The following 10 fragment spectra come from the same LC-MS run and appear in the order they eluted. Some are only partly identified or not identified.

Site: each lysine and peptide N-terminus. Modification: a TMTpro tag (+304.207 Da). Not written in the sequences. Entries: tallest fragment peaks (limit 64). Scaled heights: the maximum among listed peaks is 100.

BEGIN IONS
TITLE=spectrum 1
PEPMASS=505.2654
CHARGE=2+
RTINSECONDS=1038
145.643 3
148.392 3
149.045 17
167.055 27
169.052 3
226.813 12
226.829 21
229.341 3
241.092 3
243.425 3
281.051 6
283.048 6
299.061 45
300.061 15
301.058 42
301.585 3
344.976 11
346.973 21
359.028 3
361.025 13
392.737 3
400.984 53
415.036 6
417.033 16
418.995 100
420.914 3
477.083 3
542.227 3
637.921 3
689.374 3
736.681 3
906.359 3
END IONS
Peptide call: none found
Observed mass: 1008.516 Da

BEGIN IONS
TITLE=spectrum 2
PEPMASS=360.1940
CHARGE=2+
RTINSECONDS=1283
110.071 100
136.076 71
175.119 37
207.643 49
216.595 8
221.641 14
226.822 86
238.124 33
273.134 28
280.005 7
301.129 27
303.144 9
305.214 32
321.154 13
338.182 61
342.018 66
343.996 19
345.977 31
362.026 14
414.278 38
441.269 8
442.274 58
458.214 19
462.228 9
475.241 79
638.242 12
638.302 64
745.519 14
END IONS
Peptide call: unassigned
Observed mass: 718.373 Da

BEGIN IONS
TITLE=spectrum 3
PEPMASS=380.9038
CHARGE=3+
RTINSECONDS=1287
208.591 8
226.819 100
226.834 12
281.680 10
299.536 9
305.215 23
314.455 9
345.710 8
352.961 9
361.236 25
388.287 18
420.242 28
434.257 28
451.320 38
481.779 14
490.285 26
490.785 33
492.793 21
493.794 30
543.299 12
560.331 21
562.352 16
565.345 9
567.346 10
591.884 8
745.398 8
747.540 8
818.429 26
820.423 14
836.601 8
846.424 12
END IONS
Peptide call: none found
Observed mass: 1139.690 Da

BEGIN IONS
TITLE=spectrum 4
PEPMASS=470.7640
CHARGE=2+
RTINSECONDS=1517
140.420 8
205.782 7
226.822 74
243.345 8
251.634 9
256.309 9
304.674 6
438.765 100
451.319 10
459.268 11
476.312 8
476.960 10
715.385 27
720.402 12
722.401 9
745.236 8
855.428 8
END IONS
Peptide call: unassigned
Observed mass: 939.513 Da

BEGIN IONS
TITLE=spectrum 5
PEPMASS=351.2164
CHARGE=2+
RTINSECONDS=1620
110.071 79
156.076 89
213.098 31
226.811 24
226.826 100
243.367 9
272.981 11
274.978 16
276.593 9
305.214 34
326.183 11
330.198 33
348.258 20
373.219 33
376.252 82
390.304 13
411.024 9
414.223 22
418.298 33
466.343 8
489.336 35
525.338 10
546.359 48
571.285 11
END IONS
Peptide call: unknown
Observed mass: 700.418 Da

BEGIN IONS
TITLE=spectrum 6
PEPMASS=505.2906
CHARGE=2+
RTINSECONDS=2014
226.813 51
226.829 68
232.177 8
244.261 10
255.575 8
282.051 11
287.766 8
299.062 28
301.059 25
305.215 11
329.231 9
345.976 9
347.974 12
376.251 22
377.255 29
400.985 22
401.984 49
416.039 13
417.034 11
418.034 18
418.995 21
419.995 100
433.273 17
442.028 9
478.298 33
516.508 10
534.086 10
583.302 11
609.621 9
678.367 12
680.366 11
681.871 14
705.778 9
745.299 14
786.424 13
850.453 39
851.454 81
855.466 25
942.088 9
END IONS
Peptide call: unknown
Observed mass: 1008.567 Da

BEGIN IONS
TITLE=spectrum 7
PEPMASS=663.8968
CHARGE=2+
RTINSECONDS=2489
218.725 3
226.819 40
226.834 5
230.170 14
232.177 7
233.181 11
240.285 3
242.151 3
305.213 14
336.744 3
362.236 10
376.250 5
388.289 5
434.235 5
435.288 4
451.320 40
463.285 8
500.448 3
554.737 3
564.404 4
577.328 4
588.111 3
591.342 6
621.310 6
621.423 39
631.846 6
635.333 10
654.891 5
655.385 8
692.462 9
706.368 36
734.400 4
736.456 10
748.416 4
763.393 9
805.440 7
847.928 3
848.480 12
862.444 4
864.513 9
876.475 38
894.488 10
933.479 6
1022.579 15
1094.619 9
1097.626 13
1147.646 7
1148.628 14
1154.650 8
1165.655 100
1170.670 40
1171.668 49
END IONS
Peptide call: GTQDGLK
Assignment confidence: 0.85
Precursor error: -0.7 ppm; Cleavages seen: 6 of 6; Taxon: Bdellovibrio bacteriovorus; Observed mass: 1325.779 Da
Annotated peaks:
- 305.213: whole tag
- 362.236: b1
- 435.288: a2
- 451.320: y1
- 463.285: b2
- 564.404: y2
- 591.342: b3
- 621.423: y3
- 654.891: precursor-H2O²⁺
- 655.385: precursor-NH3²⁺
- 706.368: b4
- 736.456: y4
- 763.393: b5
- 848.480: a6
- 864.513: y5
- 876.475: b6

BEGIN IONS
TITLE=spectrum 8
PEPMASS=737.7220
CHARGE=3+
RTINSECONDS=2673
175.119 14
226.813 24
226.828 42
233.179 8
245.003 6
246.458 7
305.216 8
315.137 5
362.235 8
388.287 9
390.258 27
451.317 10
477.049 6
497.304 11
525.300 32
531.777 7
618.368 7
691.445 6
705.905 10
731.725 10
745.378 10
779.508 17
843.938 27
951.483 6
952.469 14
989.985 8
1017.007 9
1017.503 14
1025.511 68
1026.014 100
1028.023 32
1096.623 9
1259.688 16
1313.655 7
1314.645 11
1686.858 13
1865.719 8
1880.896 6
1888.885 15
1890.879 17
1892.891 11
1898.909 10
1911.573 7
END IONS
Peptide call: unknown
Observed mass: 2210.144 Da

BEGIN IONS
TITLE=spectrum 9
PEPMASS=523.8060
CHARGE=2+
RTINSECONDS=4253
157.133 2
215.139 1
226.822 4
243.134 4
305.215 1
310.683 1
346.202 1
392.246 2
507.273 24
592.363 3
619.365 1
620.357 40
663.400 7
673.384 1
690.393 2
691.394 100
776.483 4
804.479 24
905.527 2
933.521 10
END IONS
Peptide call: EVVAEVP
Assignment confidence: 0.35
Observed mass: 1045.597 Da
Annotated peaks:
- 215.139: y2
- 305.215: whole tag

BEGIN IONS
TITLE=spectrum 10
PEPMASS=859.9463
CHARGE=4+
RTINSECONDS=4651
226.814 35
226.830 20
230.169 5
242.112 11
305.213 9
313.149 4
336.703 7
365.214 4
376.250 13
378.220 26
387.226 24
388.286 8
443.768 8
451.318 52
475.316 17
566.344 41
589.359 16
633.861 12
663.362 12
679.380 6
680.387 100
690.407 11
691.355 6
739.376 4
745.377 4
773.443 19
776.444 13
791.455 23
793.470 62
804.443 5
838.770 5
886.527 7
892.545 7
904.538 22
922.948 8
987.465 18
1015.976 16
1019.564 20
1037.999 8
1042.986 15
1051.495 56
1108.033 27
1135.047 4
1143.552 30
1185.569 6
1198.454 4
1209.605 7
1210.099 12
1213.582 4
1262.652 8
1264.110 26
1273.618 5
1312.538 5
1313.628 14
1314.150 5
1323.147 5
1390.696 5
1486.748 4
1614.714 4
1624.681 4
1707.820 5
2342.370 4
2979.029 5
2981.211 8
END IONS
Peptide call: no reliable match
Observed mass: 3435.756 Da

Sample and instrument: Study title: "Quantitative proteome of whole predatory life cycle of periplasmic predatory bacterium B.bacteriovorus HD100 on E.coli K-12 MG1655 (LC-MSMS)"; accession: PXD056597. The sample under study is from Bdellovibrio bacteriovorus HD100. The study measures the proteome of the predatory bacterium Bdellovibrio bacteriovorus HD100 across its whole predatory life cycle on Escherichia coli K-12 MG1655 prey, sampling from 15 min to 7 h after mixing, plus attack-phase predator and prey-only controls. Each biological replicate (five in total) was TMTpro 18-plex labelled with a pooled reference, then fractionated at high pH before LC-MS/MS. Experimental condition: strain: HD100 and K-12 MG1655; material: cell pellet; genotype: wild type; medium: Ca/HEPES buffer. Proteins were digested with trypsin. Spectra from Orbitrap Fusion Lumos.